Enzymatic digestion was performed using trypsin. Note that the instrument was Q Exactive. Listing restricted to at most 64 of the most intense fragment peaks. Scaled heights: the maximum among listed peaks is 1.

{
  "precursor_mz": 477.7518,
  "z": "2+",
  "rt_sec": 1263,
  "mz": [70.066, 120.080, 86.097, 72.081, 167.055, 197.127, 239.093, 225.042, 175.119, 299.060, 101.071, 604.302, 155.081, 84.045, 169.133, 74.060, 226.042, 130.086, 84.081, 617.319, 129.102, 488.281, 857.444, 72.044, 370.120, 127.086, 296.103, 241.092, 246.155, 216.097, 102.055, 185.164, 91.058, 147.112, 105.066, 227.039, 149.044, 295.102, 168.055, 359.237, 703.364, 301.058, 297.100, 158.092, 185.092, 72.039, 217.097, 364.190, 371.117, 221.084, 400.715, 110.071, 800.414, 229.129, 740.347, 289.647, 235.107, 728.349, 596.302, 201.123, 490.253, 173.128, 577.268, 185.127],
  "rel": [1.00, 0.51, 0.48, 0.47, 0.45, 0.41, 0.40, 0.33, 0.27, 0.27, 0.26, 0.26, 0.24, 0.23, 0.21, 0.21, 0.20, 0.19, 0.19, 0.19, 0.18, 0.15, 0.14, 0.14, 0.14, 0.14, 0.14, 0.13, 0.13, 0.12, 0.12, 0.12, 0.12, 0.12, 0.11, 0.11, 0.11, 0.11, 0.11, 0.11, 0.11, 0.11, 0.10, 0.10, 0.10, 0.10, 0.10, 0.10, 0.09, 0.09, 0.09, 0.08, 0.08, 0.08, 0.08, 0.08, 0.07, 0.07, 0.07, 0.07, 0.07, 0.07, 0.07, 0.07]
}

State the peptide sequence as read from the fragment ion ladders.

The precursor has m/z 477.7518 and charge 2+, which gives a neutral mass of 953.489 Da.

y fragments, read from the C-terminus, starting with one water and one proton (19.018):
y1 175.119: +156.101 = R
y(n) 490.253: +315.134 = a gap consistent with E + W
y(n) 604.302: +114.049 = N
y(n) 703.364: +99.062 = V
y(n) 800.414: +97.050 = P
y(n) 857.444: +57.030 = G
Delta mass, final y ion to intact peptide (MH+): 97.05 = P

From these steps alone: PGPVN{315.134}R.

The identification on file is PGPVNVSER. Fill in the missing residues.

VSE accounts for the 315.134 gap (calc. 315.143).
Calculated mass 953.493 Da; observed 953.489 Da.

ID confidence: 0.99
Fragment ions: immonium P at 70.07 | immonium V at 72.08 | y1 at 175.12 | y5 at 604.30 | b2 at 155.08 | immonium E-H2O at 84.05 | y8 at 857.44 | a2 at 127.09 | immonium E at 102.06 | y6 at 703.36 | y1-NH3 at 158.09 | y7^2 at 400.72 | y7 at 800.41 | y4 at 490.25